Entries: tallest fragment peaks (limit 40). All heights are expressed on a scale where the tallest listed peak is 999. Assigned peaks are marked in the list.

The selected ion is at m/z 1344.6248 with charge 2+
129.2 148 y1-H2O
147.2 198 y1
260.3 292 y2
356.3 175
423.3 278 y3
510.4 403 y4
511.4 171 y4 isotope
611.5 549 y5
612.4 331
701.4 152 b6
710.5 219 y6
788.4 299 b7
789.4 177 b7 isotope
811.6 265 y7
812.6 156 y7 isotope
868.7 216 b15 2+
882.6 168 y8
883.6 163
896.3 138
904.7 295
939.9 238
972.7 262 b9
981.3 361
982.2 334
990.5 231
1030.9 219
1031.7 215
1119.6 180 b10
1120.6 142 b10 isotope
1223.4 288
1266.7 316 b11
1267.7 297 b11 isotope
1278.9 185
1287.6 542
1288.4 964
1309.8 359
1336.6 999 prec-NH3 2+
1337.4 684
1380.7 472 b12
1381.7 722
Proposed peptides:
* DEREGNSPSFFNPEEAATVTSYLK	99%
PTMs: none | Molecular formula: C117H174N30O43 | Theoretical neutral mass: 2687.2351 Da | Mass error: -0.0 ppm | Cleavages seen: 15 of 23 | From protein: Helicase MOV-10 (MOV10, Q9HCE1) | Location: 785-808 | Measured neutral mass: 2687.235 Da | Order not shown by the fragments: D1-N6, P8-S9, P13-E15

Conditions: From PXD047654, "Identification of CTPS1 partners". In terms of species, the sample is from Homo sapiens. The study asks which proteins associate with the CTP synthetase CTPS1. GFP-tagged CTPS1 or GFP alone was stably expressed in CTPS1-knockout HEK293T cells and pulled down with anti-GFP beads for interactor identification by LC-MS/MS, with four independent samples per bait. Experimental condition: strain: HEK293T; material: cells; extract: GFP-Trap immunoprecipitate, on-bead tryptic digest. Protease: trypsin. The measurements used Orbitrap Fusion as the mass spectrometer and HCD for fragmentation. Low-resolution MS/MS; allow 0.5 m/z on fragment masses.